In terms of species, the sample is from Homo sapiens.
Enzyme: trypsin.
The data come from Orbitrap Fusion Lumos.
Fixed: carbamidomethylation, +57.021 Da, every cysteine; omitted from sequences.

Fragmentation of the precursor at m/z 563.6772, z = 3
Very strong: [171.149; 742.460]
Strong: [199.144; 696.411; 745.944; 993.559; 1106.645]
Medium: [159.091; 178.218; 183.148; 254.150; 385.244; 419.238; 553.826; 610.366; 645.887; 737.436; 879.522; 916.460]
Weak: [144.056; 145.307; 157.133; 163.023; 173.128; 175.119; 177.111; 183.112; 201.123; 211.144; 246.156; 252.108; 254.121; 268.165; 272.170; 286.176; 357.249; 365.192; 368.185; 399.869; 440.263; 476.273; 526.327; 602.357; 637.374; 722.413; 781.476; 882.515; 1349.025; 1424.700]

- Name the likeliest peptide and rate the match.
  VVVTAIINHPLLFPR - 0.99

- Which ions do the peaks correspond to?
  175.119	y1
272.170	y2
419.238	y3
742.460	y6
879.522	y7
440.263	y7++
993.559	y8
1106.645	y9
553.826	y9++
610.366	y10++
645.887	y11++
696.411	y12++
745.944	y13++
199.144	b2
637.374	y11-NH3++
737.436	y13-NH3++
171.149	a2
173.128	int. VT-CO
183.112	int. VT-H2O
183.148	int. PL-CO
201.123	int. VT
211.144	int. PL
252.108	int. NH
268.165	int. TAI-H2O
286.176	int. TAI
365.192	int. INH
385.244	int. VTAI